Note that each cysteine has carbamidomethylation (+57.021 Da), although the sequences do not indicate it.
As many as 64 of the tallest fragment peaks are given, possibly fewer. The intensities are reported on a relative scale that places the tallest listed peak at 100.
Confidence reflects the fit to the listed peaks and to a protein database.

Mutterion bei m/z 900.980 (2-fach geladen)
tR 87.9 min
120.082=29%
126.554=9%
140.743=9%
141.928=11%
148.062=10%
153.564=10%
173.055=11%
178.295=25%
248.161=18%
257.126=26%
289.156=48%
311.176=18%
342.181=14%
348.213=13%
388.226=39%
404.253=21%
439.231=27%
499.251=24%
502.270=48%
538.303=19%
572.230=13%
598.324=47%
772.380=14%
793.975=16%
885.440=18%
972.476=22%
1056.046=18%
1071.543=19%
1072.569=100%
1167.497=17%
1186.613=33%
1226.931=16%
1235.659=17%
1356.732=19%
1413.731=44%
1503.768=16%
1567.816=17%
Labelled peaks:
| m/z | ion |
|---|---|
| 120.082 | imm F |
| 289.156 | b2 |
| 342.181 | int(GGLN) |
| 388.226 | b3 |
| 502.270 | b5 |
| 1072.569 | y9 |
| 1186.613 | y10 |
| 1356.732 | y12 |
| 1413.731 | y13 |
Call: (fo)-IFVGGLNPEATEEKIR - 40%
Neutral mass: 1799.945 Da

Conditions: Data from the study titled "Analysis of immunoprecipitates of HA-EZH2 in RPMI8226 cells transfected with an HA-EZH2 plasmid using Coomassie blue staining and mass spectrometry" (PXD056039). Sample origin: Homo sapiens. Conditions of this sample: strain: RPMI8226; material: myeloma cell line immunoprecipitate; genotype: transfected with HA-EZH2 plasmid; treatment: anti-HA immunoprecipitation (bait HA-EZH2); extract: anti-HA immunoprecipitate, SDS-PAGE gel band, trypsin digest. The peptides result from digestion with trypsin. Which instrument and fragmentation? LTQ Orbitrap and HCD.